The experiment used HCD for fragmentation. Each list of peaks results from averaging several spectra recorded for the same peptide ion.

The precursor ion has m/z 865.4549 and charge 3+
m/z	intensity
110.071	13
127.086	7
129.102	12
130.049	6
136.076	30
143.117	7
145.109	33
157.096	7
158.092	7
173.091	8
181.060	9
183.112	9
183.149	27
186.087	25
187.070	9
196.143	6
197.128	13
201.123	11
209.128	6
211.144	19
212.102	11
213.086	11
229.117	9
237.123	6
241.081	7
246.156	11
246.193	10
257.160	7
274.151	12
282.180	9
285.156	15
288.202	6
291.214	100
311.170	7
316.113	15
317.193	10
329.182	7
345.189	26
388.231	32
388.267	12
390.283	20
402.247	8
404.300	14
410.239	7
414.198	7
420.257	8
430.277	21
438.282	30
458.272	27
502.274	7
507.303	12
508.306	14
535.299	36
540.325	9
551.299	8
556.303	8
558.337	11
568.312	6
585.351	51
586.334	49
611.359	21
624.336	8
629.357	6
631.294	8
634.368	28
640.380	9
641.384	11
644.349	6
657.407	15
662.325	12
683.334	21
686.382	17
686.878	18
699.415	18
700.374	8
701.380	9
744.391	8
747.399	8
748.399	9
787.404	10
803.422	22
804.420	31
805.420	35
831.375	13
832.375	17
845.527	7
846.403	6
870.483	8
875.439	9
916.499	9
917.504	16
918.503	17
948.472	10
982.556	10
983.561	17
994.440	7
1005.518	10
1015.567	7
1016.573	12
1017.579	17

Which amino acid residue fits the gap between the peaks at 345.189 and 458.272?
The difference is 113.083, which corresponds to leucine or isoleucine (L/I), residue mass 113.084.

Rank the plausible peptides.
{"[iTRAQ4plex]-EAIQIFFDDNK[iTRAQ4plex]DAVDFFK[iTRAQ4plex]": "99%"}

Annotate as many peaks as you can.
{"291.214": "y1", "585.351": "y3", "586.334": "b4", "805.420": "b11++", "145.109": "cleaved tag", "438.282": "y2", "458.272": "b3", "345.189": "b2", "430.277": "a3", "686.878": "y9++ isotope", "699.415": "b5", "686.382": "y9++", "274.151": "b1", "558.337": "a4", "246.156": "a1", "948.472": "y13++", "317.193": "a2", "870.483": "y6", "700.374": "y4", "502.274": "int(DNK[iTRAQ4plex])", "629.357": "y8++"}